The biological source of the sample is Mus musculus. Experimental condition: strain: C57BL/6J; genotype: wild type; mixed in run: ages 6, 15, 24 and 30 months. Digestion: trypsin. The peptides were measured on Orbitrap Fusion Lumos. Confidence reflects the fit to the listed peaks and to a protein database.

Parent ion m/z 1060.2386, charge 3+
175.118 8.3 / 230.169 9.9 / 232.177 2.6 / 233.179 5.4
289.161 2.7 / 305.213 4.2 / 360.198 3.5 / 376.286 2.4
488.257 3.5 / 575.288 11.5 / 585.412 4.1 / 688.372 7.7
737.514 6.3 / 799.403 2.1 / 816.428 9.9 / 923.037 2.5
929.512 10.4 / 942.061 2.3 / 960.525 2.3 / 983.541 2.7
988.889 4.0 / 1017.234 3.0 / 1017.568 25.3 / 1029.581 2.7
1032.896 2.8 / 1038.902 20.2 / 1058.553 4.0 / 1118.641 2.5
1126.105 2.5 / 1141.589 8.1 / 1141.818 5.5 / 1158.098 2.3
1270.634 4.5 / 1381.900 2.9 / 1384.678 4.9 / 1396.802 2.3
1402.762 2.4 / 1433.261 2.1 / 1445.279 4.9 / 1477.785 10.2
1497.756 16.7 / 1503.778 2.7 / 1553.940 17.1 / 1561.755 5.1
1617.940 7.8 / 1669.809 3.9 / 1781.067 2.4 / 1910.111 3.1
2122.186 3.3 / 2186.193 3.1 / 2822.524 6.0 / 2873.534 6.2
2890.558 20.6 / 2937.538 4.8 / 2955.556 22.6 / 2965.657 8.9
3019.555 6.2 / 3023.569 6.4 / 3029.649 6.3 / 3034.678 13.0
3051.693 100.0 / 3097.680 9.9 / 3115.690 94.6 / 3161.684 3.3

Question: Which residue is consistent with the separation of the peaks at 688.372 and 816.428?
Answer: Taking the difference yields 128.056, in agreement with glutamine (Q), residue mass 128.059.

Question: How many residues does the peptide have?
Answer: It contains 19 residues.

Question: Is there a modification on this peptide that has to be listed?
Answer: Yes: a TMTpro tag on the N-terminus, a TMTpro tag on K1, a TMTpro tag on K2, oxidation on M3 and oxidation on M10.

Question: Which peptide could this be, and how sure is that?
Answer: [TMTpro]-K[TMTpro]K[TMTpro]M[Oxidation]EGDLNEM[Oxidation]EIQLSQANR - 99%

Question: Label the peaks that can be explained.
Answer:
mz,ion
175.118,y1
289.161,y2
360.198,y3
488.257,y4
575.288,y5
688.372,y6
816.428,y7
929.512,y8
1058.553,y9
1561.755,y13
737.514,b1
585.412,b2++
1617.940,b6
923.037,b8++
2890.558,b17
799.403,y7-NH3
1141.589,y10-CH4SO
1270.634,y11-CH4SO
1384.678,y12-CH4SO
1497.756,y13-CH4SO
1669.809,y15-CH4SO
1381.900,b4-CH4SO
1553.940,b6-CH4SO
1781.067,b8-CH4SO
1910.111,b9-CH4SO
2186.193,b11-CH4SO
2873.534,b17-NH3
1141.818,a2
1038.902,prec-CH4SO+++
305.213,tag ion

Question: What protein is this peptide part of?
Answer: Myosin-6 (Myh6, Q02566), residues 1618 to 1636 (not unique: other genes encoding it, 1).

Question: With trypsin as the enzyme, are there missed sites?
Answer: 2; cleavage was missed after K1 and K2.